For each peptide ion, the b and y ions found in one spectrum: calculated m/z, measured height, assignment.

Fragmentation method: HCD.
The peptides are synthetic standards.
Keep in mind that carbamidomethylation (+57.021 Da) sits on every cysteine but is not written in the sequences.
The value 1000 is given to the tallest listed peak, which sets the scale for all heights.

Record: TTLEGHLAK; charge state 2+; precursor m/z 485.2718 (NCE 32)
```
1. 147.113 234 y1
2. 203.103 555 b2
3. 218.150 164 y2
4. 316.187 31 b3
5. 320.158 12 b6++
6. 327.682 10 y6++
7. 331.234 118 y3
8. 384.224 224 y7++
9. 434.748 161 y8++
10. 445.229 38 b4
11. 468.293 82 y4
12. 502.251 9 b5
13. 525.314 435 y5
14. 639.310 39 b6
15. 654.357 653 y6
16. 752.394 69 b7
17. 767.441 1000 y7
18. 823.431 18 b8
19. 868.489 134 y8
```

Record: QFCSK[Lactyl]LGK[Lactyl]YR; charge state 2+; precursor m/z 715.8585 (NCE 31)
```
1. 175.119 1000 y1
2. 276.134 26 b2
3. 338.182 39 y2
4. 447.213 6 b7++
5. 538.298 40 y3
6. 547.271 14 b8++
7. 595.320 238 y4
8. 708.404 101 y5
9. 723.313 112 b5
10. 908.520 28 y6
11. 995.552 134 y7
12. 1093.535 9 b8
```

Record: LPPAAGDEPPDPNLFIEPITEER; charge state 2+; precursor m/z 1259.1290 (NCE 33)
```
1. 175.119 177 y1
2. 211.144 422 b2
3. 304.162 159 y2
4. 308.197 130 b3
5. 379.234 122 b4
6. 450.271 202 b5
7. 534.252 160 y4
8. 744.389 1000 y6
9. 751.362 406 b8
10. 873.431 407 y7
11. 883.952 363 y15++
12. 986.515 205 y8
13. 1060.495 148 b11
14. 1133.584 266 y9
15. 1457.763 938 y12
16. 1766.896 182 y15
```

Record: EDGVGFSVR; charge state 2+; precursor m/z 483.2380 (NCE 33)
```
1. 175.119 884 y1
2. 245.077 42 b2
3. 274.187 175 y2
4. 302.098 62 b3
5. 361.219 127 y3
6. 508.288 128 y4
7. 565.309 1000 y5
8. 664.378 44 y6
9. 721.399 165 y7
10. 836.426 51 y8
```

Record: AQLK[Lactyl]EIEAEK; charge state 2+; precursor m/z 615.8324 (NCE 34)
```
1. 147.113 440 y1
2. 200.103 28 b2
3. 276.155 342 y2
4. 313.187 176 b3
5. 347.193 365 y3
6. 459.743 32 y7++
7. 476.235 352 y4
8. 513.303 142 b4
9. 580.314 33 y9++
10. 642.346 31 b5
11. 718.362 965 y6
12. 918.478 1000 y7
```

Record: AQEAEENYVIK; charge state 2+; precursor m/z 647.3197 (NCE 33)
```
1. 147.113 929 y1
2. 200.103 784 b2
3. 260.197 328 y2
4. 329.146 199 b3
5. 359.265 146 y3
6. 383.211 144 y6++
7. 522.329 170 y4
8. 636.372 140 y5
9. 765.414 275 y6
10. 894.457 284 y7
11. 965.494 461 y8
12. 1094.536 1000 y9
```

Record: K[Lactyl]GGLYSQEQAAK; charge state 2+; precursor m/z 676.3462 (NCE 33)
```
1. 147.113 765 y1
2. 218.150 121 y2
3. 258.145 1000 b2
4. 289.187 89 y3
5. 315.166 627 b3
6. 381.193 64 y7++
7. 417.246 68 y4
8. 428.250 116 b4
9. 468.227 68 b8++
10. 546.288 126 y5
11. 674.347 86 y6
12. 761.379 833 y7
13. 924.442 393 y8
14. 935.447 626 b8
15. 1037.526 86 y9
16. 1063.505 262 b9
17. 1094.548 211 y10
18. 1151.569 264 y11
19. 1205.580 96 b11
```